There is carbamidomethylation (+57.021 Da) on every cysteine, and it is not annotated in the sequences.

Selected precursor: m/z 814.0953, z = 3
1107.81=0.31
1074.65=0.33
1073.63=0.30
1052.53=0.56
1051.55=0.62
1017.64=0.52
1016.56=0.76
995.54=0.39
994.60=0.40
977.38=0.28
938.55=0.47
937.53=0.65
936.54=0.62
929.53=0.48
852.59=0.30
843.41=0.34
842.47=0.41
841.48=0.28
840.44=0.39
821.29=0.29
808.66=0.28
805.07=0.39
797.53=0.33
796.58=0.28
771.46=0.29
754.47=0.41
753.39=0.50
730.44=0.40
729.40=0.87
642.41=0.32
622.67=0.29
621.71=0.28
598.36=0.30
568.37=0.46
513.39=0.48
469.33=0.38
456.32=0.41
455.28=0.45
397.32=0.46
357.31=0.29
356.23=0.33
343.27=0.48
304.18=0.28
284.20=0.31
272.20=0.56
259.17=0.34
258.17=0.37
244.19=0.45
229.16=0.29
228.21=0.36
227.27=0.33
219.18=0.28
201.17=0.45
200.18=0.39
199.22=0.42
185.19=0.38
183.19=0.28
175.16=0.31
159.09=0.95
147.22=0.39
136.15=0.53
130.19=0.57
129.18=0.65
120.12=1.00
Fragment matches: 729.40 = y_7 | 1016.56 = y_10 | 272.20 = y_2 | 1017.64 = y_10 M+1 | 513.39 = y_5 | 343.27 = y_3 | 929.53 = y_9 | 568.37 = b_5 | 455.28 = b_4 | 842.47 = y_8 | 456.32 = y_4 | 730.44 = y_7 M+1 | 228.21 = b_2 | 356.23 = b_3 | 797.53 = b_7 | 642.41 = y_6 | 175.16 = y_1
Potential peptides:
* INQVINDLDQASLSSISEGLAPR, 0.99
Chemical formula: C103H174N30O38 | Explained intensity: 29% | Bonds covered: 15 of 22 | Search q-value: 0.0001 | Protein: Talin (A0A913YQ65) | Observed mass: 2439.264 Da

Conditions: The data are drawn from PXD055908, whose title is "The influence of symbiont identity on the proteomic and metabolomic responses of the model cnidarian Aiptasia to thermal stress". Species of origin: Exaiptasia diaphana. Experimental condition: material: host tissue fraction (symbionts removed). Proteolysis was carried out with trypsin. Instrument: Orbitrap Fusion Lumos, HCD. Low-resolution MS/MS; allow 0.5 m/z on fragment masses.